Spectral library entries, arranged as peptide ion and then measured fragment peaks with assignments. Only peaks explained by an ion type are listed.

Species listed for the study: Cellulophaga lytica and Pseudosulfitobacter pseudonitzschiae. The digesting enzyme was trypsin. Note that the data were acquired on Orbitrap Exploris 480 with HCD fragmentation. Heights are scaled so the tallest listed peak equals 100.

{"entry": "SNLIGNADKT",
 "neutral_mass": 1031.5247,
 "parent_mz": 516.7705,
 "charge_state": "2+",
 "mz": [102.055,174.088,185.057,202.082,248.162,287.174,297.155,298.139,315.166,363.188,434.227,548.268,587.281,588.270,599.319,605.290,718.375,831.466],
 "height": [4,9,9,100,10,5,5,5,43,6,5,7,7,5,6,70,49,25],
 "annotation": ["y1-18","a2","b2-17","b2","y2","a3","b3-18","b3-17","b3","y3","y4","y5","y6-18","y6-17","b6","y6","y7","y8"]}
Match confidence: firm, 99%

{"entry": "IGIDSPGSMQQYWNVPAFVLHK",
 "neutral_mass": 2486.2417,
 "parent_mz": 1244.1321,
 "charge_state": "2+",
 "mz": [101.071,110.071,129.103,136.076,284.170,373.175,397.256,496.327,528.320,643.394,665.379,811.483,910.558,992.995,993.495,1001.508,1002.006,1024.594,1045.022,1045.515,1114.538,1210.672,1235.631,1373.741,1629.864],
 "height": [5,7,7,7,21,7,18,8,5,7,8,100,11,6,13,40,56,17,14,22,8,27,21,21,6],
 "annotation": ["Imm-Q","Imm-H","y1-18","Imm-Y","y2","int(GIDS)","y3","y4","int(PAFVL)","y5","int(PAFVLH)","y7","y8","y17-17^2","y17-17^2 13C","y17^2","y17^2 13C","y9","y18^2","y18^2 13C","b11","y10","precursor-17^2","y11","y13"]}
Match confidence: firm, 99%

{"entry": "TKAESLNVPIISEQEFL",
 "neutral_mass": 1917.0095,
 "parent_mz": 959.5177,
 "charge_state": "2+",
 "mz": [101.071,120.081,132.102,173.129,183.149,201.124,211.145,217.082,228.134,230.151,240.100,249.124,258.109,277.118,279.171,315.167,324.229,345.140,390.204,405.178,430.231,458.225,474.181,518.265,536.269,540.307,630.346,668.364,734.338,744.392,752.357,820.430,820.933,825.448,826.435,843.456,848.407,1053.594,1058.555,1075.569,1166.679,1253.702,1382.764,1383.758,1639.853],
 "height": [5,44,6,4,9,4,11,8,6,5,7,7,24,5,19,5,7,15,5,7,6,4,21,5,5,6,9,12,9,12,5,8,9,15,15,100,5,25,4,26,26,5,7,7,5],
 "annotation": ["Imm-Q","Imm-F","y1","int(SL-28)","int(PI-28)","int(SL)","int(PI)","int(ES)","int(LN)","b2","int(EQ-18)","int(EF-28)","int(EQ)","int(EF)","y2","int(SLN)","int(PII)","int(SEQ)","y3-18","int(QEF)","b4","int(ISEQ)","int(SEQE)","y4-18","y4","int(PIISE)","b6","int(PIISEQ)","y6-18","b7","y6","b15^2","b15^2 13C","b8-18","b8-17","b8","y7-17","b10","y9-17","y9","b11","b12","b13","y12-18","b15"]}
Match confidence: firm, 99%